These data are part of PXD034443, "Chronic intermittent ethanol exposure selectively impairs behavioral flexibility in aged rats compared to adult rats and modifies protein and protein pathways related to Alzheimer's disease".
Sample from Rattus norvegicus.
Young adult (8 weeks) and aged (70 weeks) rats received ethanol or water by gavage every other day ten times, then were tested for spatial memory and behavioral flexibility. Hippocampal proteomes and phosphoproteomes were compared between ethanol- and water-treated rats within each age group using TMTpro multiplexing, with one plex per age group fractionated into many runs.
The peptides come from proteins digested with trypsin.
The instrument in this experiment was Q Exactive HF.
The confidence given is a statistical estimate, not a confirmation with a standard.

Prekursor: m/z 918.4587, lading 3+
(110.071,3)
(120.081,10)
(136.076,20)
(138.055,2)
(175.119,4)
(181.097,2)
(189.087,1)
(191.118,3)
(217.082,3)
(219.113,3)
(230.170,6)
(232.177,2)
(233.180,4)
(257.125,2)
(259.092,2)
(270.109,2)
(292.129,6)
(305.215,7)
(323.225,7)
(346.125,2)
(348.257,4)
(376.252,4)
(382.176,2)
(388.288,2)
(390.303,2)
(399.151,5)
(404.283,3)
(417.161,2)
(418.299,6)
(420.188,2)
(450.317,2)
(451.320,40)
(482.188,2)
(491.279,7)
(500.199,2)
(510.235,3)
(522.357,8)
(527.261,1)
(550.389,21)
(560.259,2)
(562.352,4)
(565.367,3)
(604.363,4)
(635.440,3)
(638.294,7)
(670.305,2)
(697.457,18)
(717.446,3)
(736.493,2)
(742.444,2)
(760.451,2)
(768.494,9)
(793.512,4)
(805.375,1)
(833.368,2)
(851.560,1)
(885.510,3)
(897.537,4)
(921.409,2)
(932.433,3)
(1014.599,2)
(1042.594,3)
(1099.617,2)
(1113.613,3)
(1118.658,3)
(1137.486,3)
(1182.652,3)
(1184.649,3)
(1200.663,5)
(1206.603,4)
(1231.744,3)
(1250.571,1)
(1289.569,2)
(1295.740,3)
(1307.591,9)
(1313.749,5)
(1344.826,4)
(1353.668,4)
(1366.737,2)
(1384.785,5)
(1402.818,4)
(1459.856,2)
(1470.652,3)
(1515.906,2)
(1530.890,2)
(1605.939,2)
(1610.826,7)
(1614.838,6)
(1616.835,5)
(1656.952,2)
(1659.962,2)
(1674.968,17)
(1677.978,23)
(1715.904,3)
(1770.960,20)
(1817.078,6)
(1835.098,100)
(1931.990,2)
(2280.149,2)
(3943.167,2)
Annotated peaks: Imm-F = 120.08; Imm-Y = 136.08; a2 = 191.12; b2 = 219.11; whole tag = 305.22; internal-SEE = 346.13; b3 = 382.18; internal-PDAD = 399.15; internal-ASEE = 417.16; internal-YQQ = 420.19; y1 = 451.32; internal-PDADT = 500.20; b4 = 510.24; y2 = 550.39; b5 = 638.29; y3 = 697.46; y4 = 768.49; y5 = 897.54; b8 = 921.41; y7 = 1113.61; b10 = 1137.49; y8 = 1184.65; b11 = 1250.57; b12 = 1307.59; b13 = 1470.65
Sequence: AFYQQPDADTIGYVASEEAFVK(tmtpro)
Reliability: very strong
Modifications: a TMTpro tag on K22 | Theoretical neutral mass: 2752.3557 Da | Organism: Rattus norvegicus | Observed mass: 2752.354 Da | Order not fixed by the main ion series: A1-F2, P6-A8, D9-T10, S16-E17